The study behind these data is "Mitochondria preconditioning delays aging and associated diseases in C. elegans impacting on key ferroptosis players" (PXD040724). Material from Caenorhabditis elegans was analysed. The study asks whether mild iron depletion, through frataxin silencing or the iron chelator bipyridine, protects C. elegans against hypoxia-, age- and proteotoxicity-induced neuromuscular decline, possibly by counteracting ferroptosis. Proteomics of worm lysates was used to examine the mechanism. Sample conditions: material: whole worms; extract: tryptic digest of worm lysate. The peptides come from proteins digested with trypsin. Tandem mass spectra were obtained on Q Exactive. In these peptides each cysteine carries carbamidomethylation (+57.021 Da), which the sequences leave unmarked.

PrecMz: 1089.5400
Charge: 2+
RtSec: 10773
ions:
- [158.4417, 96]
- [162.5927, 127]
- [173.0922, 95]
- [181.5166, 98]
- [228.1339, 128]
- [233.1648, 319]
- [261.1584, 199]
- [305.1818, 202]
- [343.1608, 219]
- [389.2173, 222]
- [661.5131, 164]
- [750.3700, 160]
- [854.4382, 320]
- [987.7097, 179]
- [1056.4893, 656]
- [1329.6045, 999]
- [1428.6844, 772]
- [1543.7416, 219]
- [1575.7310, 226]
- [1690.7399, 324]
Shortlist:
- FLAGVDFVCISDSYWLGTK | 90%
Error: +6.9 ppm | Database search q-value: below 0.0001 | Taxon: Caenorhabditis elegans | Precursor neutral mass: 2177.065 Da | Residues whose order the peaks leave open: F1-L2, A3-G4, C9-I10, S11-D12, S13-L16, G17-K19
Fragment ions: 228.1339: int(AGV); 233.1648: a2; 261.1584: b2; 305.1818: y3; 343.1608: int(AGVD); 389.2173: b4; 750.3700: b7; 854.4382: y7; 1056.4893: y9; 1329.6045: y11; 1428.6844: y12; 1575.7310: y13; 1690.7399: y14